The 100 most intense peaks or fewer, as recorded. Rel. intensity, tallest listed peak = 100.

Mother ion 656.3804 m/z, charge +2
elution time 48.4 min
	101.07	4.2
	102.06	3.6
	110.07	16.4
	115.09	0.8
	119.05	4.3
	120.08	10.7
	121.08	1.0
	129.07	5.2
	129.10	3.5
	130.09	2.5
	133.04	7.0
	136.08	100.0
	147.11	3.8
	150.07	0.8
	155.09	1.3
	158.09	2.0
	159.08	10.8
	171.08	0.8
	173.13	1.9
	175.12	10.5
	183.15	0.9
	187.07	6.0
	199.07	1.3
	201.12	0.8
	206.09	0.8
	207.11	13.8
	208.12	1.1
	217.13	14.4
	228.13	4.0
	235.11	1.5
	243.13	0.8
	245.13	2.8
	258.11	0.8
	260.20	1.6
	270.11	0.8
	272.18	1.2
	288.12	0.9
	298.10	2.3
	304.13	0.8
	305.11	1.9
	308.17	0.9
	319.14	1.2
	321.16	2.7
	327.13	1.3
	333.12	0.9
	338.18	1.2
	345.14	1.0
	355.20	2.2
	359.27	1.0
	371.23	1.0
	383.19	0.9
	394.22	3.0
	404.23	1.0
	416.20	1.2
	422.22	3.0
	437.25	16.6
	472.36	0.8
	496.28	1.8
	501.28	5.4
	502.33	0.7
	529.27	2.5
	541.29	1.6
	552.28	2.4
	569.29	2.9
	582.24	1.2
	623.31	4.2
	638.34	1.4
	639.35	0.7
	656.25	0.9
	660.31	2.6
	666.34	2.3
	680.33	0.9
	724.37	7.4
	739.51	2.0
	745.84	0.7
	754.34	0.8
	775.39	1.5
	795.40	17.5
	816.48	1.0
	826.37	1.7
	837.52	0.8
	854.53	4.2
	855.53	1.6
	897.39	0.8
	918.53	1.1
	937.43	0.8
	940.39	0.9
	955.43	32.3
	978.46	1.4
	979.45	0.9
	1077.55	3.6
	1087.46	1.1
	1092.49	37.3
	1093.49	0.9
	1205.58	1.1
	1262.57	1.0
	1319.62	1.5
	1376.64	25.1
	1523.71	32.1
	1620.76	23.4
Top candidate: GAESIDGPIIIVK 90%
Modified residues: none
Molecular formula: C59H102N14O19
Calculated mass: 1310.7446 Da
Share of listed intensity explained: 7%
Bonds covered: 8 of 12
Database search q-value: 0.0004
Residues the ladder does not order: G1-A2, G7-I9, I11-V12
Annotation: 147.11 = y1, 359.27 = y3, 472.36 = y4, 739.51 = y7, 854.53 = y8, 129.07 = b2, 258.11 = b3, 345.14 = b4, 129.10 = y1-H2O, 130.09 = y1-NH3, 837.52 = y8-NH3, 327.13 = b4-H2O, 101.07 = a2, 102.06 = Imm-E, 855.53 = y8 13C
Further peaks fit a co-eluting peptide: DAYPFGGGLHC[Carbamidomethyl]ATADVYR, charge 3, m/z 657.30; its peaks: 175.12 = y1, 187.07 = b2, 338.18 = y2, 437.25 = y3, 552.28 = y4, 623.31 = y5, 724.37 = y6, 795.40 = y7, 955.43 = y8, 1092.49 = y9, 1319.62 = y12, 1376.64 = y13, 1523.71 = y14, 1620.76 = y15

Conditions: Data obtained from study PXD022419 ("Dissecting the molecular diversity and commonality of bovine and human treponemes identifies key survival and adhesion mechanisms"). Conditions of this sample: organism: Treponema pedis; material: cell pellet. Proteins were proteolysed with trypsin. MS/MS acquired on Q Exactive.